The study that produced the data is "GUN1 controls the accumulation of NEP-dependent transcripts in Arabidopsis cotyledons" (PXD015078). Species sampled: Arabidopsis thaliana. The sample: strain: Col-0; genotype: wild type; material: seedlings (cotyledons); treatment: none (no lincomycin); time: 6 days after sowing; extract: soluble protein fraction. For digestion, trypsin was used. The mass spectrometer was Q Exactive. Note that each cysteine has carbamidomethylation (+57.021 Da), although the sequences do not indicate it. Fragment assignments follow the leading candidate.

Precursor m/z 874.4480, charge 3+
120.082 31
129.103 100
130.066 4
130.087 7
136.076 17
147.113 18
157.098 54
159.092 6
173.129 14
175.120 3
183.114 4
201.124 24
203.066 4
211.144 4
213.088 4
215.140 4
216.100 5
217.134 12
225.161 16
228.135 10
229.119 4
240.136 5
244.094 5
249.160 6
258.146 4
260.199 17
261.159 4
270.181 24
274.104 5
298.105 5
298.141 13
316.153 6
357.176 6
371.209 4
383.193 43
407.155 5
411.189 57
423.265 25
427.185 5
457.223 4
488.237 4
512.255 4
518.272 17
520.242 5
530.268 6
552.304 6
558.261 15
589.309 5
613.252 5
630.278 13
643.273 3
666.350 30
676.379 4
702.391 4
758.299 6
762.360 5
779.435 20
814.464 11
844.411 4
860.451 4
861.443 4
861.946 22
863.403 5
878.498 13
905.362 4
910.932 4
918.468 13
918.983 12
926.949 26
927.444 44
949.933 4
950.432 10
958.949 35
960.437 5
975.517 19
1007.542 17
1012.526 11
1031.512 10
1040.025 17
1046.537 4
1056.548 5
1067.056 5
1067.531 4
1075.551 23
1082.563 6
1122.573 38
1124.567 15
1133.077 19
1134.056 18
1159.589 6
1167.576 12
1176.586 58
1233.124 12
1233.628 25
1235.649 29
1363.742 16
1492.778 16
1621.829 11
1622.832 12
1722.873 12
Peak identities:
147.113 → y1
260.199 → y2
423.265 → y3
552.304 → y4
666.350 → y5
779.435 → y6
878.498 → y7
1007.542 → y8
1122.573 → y9
1235.649 → y10
1363.742 → y11
1492.778 → y12
1621.829 → y13
1722.873 → y14
861.946 → y14++
918.468 → y15++
975.517 → y16++
1040.025 → y17++
1075.551 → y18++
1133.077 → y19++
1176.586 → y20++
1233.124 → y21++
157.098 → b2
270.181 → b3
130.087 → y1-NH3
1031.512 → y17-NH3++
1124.567 → y19-NH3++
1167.576 → y20-H2O++
863.403 → b16-H2O++
129.103 → a2
173.129 → internal LS-CO
183.114 → internal LS-H2O
201.124 → internal LS
203.066 → internal SD
215.140 → internal LT
216.100 → internal EN-CO
228.135 → internal NL
229.119 → internal ID
240.136 → internal EK-H2O
244.094 → internal EN
258.146 → internal EK
274.104 → internal SDA
298.141 → internal LSD-H2O
316.153 → internal LSD
357.176 → internal ENL
407.155 → internal NEY
488.237 → internal TEEK
520.242 → internal INEY
136.076 → imm Y
1233.628 → y21++ isotope
1622.832 → y13 isotope
Assignment: GVLSDAENLTEEKIDEVINEYLK, 99%
Elemental formula: C114H185N27O43
Precursor error: +3.9 ppm
Matched intensity: 62%
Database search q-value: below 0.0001
Residues the ladder does not order: G1-V2